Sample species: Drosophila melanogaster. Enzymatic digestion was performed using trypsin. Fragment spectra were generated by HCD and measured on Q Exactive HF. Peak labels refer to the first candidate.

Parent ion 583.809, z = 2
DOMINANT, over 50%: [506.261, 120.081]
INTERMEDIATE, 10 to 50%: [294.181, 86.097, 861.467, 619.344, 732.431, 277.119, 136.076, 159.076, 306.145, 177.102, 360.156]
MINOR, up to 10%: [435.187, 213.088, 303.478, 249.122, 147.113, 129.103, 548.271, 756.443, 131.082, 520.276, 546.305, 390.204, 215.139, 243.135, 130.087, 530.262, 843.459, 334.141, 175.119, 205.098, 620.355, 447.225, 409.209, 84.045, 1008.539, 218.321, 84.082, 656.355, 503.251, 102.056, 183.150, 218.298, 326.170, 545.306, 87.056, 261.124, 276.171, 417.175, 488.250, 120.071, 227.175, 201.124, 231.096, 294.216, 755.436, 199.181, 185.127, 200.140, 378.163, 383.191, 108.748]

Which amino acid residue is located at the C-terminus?
Residue: lysine (K).

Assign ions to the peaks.
84.045 imm(E-H2O)
84.082 imm(K-NH3)
86.097 imm(L/I)
102.056 imm(E)
120.081 imm(F)
129.103 y1-H2O+
130.087 y1-NH3+
131.082 a2+
147.113 y1+
159.076 b2+
177.102 int(GF-CO)
199.181 int(LI-CO)
205.098 int(GF)
213.088 int(PD)
215.139 int(EL-CO)
227.175 int(LI)
243.135 int(EL)
249.122 int(FE-CO)
276.171 y2-H2O+
277.119 int(FE)
294.181 y2+
306.145 b3+
326.170 int(IPD)
334.141 int(GFE)
360.156 int(PDF)
390.204 int(FEL)
409.209 y3+
417.175 b4-H2O+
435.187 b4+
447.225 int(GFEL)
488.250 y4-H2O+
506.261 y4+
520.276 a5+
530.262 b5-H2O+
548.271 b5+
619.344 y5+
732.431 y6+
843.459 y7-H2O+
861.467 y7+
1008.539 y8+

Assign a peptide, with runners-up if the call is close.
TGFELIPDFK
Reliability: 99%

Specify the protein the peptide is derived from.
Enolase-phosphatase E1 (Enoph, Q9VN95), residues 233 to 242; number of other genes with the same peptide: 1.

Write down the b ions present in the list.
b2, b3, b4 and b5.

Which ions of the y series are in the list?
y1, y2, y3, y4, y5, y6, y7 and y8.

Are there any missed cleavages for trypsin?
The peptide contains none.